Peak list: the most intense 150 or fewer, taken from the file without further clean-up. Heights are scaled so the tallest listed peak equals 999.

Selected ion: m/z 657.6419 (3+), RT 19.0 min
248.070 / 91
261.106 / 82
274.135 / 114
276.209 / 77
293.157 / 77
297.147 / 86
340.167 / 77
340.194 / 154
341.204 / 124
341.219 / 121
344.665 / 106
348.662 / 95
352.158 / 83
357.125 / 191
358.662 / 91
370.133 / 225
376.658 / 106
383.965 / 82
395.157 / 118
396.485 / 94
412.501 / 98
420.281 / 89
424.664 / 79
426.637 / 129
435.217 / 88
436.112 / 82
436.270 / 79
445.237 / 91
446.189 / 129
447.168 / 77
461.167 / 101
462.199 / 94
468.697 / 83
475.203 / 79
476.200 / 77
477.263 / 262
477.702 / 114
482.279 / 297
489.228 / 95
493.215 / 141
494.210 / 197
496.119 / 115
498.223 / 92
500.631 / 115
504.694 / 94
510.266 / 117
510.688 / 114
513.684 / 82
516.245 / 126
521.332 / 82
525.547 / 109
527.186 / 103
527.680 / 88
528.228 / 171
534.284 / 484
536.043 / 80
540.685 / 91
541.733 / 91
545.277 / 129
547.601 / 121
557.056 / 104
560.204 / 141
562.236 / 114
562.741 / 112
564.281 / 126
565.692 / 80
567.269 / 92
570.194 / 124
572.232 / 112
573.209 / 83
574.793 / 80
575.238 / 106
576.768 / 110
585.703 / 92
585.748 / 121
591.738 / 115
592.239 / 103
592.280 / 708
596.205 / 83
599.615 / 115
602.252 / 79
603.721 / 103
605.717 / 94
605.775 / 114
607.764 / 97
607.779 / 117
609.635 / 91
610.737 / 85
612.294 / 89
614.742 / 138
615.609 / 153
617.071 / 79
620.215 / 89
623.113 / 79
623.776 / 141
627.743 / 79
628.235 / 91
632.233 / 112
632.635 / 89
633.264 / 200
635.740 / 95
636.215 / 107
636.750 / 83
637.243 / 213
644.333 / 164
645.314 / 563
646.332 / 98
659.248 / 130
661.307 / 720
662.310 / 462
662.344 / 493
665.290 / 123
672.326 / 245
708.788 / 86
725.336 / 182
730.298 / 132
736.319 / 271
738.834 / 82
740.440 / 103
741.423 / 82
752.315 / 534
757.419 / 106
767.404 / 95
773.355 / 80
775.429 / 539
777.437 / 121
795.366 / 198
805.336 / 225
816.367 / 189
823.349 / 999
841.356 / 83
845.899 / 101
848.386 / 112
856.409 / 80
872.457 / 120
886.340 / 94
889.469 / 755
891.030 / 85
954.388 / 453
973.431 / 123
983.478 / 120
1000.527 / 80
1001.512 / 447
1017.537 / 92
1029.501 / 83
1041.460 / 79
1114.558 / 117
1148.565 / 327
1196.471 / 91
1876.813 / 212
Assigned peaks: {"477.263": "y4", "534.284": "y5", "662.344": "y6", "775.429": "y7", "889.469": "y8", "445.237": "y8^2", "1017.537": "y9", "1148.565": "y10", "574.793": "y10^2", "493.215": "b5", "592.280": "b6", "752.315": "b7", "376.658": "b7^2", "823.349": "b8", "954.388": "b9", "477.702": "b9^2", "541.733": "b10^2", "1196.471": "b11", "644.333": "y6-H2O", "645.314": "y6-NH3", "757.419": "y7-H2O", "872.457": "y8-NH3", "475.203": "b5-H2O", "805.336": "b8-H2O", "468.697": "b9-H2O^2", "738.834": "b14-H2O^2"}
Match: SHGPNVC[Carbamidomethyl]AMQNIQGSDKK
Conf.: almost certain
Lower-ranked matches: nothing close
Theoretical neutral mass: 1969.9098 Da | Precursor error: -3.0 ppm | Backbone bonds with an ion: 10 of 17

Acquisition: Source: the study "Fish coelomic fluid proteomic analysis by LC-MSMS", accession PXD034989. Proteolytic enzyme: trypsin. These spectra were measured on timsTOF Pro.